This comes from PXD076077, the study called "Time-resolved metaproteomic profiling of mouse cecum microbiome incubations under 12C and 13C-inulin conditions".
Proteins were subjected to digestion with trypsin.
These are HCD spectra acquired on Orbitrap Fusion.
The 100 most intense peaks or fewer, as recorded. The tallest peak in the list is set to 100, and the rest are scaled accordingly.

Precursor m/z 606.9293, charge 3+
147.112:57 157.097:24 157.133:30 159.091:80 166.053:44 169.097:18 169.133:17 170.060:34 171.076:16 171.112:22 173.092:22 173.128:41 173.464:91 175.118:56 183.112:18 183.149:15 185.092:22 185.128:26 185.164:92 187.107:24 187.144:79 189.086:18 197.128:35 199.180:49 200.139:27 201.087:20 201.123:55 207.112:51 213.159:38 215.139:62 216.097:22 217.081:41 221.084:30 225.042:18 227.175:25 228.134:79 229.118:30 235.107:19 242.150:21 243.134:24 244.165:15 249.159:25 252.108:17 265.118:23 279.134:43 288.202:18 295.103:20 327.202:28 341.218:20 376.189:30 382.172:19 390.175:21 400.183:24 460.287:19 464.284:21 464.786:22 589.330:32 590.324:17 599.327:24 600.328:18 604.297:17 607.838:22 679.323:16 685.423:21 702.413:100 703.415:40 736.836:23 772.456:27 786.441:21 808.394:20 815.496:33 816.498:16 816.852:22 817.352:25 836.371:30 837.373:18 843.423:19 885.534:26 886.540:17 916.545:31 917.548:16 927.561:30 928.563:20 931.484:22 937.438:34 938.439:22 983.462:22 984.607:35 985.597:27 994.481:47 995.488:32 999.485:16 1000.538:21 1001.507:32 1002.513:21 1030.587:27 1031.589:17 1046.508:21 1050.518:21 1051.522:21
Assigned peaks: 159.091 [Imm-W] | 175.118 [y1] | 679.323 [y11++] | 736.836 [y12++] | 808.394 [y6] | 816.852 [y13++] | 817.352 [y13++ iso1] | 937.438 [y7] | 938.439 [y7 iso1] | 1050.518 [y8] | 1051.522 [y8 iso1]
Ranking: {"WC[+57.0215]DGSYLEDQDKFR": "good"}
Modifications: carbamidomethylation on C2
Formula: C79H111N21O27S
Calculated monoisotopic mass: 1817.7679 Da
Mass error: -1.0 ppm
Matched intensity: 11%
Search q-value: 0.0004
Observed mass: 1817.766 Da